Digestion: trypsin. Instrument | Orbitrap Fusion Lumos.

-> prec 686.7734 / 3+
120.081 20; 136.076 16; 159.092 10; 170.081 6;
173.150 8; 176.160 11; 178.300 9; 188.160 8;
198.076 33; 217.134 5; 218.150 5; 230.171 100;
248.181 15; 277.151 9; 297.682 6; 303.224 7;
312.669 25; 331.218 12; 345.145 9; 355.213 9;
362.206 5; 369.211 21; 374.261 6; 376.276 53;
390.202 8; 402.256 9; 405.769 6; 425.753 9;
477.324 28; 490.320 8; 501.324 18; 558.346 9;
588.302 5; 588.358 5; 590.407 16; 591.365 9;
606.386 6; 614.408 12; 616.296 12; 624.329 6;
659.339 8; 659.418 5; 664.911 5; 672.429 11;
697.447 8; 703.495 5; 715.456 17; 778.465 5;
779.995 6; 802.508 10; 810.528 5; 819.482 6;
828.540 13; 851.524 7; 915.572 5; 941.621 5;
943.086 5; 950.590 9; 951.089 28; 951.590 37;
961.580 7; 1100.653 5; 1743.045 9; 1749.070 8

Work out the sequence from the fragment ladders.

The 3+ precursor at m/z 686.7734 corresponds to a neutral mass of 2057.298 Da.

y ions, from the C-terminus, starting at water plus a proton (19.018):
y1 376.276: +357.258 = K(+229.16)
y2 477.324: +101.048 = T
y3 590.407: +113.083 = L/I
y4 703.495: +113.088 = L/I
y6 961.580: +258.085 = a mass that would fit E + E
Going from the last y ion to the whole peptide (MH+): 1096.73 = an open gap

b-ion ladder, read starting at the N-terminus, from a single proton (1.007):
b1 331.218: +330.211 = T with the terminal +229.16
b2 402.256: +71.038 = A
b3 501.324: +99.068 = V
b4 614.408: +113.084 = L/I
b5 715.456: +101.048 = T
b6 828.540: +113.084 = L/I
b7 941.621: +113.081 = L/I

Joining the ladders at b 941.621 and y 961.580: 156.11 = R

So far the sequence reads (+229.16)-TAVLTLLR(258.085 Da)LLTK(+229.16), with masses in place of the unread parts. L is written for L/I.

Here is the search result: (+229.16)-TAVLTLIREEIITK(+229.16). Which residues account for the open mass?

The gap of 258.085 is EE, calculated 258.085.
Its calculated mass is 2057.287 Da, and the precursor gives 2057.298.

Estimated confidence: confident, 99%
Ion assignments: 230.171 = tag ion | 376.276 = y1+ | 477.324 = y2+ | 501.324 = b3+ | 715.456 = b5+ | 590.407 = y3+ | 828.540 = b6+ | 331.218 = b1+ | 614.408 = b4+ | 672.429 = y9++ | 402.256 = b2+ | 697.447 = b5-H2O+ | 961.580 = y6+ | 303.224 = a1+ | 374.261 = a2+ | 810.528 = b6-H2O+ | 703.495 = y4+ | 941.621 = b7+ | 1100.653 = y7-NH3+